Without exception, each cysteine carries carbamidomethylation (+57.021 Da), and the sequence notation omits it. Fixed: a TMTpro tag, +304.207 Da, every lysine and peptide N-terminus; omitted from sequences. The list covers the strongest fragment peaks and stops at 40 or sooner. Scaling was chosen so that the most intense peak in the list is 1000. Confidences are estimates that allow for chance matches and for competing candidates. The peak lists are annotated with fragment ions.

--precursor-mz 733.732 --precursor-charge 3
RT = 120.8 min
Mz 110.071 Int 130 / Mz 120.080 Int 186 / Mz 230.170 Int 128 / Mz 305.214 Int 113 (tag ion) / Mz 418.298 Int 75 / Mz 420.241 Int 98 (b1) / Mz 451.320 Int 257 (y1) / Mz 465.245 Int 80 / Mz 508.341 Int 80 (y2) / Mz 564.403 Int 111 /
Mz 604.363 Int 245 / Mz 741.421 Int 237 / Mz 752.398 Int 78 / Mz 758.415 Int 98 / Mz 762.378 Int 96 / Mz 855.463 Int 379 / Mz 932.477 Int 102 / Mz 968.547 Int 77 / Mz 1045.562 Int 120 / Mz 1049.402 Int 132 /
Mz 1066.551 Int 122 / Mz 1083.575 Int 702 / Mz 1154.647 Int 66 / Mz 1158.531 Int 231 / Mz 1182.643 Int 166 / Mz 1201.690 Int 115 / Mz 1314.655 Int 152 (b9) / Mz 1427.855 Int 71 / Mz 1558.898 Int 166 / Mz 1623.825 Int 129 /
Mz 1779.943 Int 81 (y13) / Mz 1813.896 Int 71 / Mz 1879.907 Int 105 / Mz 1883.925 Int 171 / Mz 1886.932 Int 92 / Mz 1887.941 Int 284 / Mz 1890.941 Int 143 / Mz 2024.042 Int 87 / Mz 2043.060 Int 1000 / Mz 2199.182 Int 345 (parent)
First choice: DMLEASILDTYLGK, carrying a sodium ion in place of a proton (+21.982 Da) at an undetermined site
Certainty: 0.40
Other candidates: anything else (0.60)
Neutral mass: 2198.174 Da

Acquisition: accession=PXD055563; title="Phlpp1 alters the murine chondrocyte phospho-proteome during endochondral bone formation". In terms of species, the sample is from Mus musculus. The sample: material: chondrocytes; extract: total protein (unenriched); fraction: 07. The proteins had been digested by trypsin. Data acquired on Orbitrap Fusion Lumos.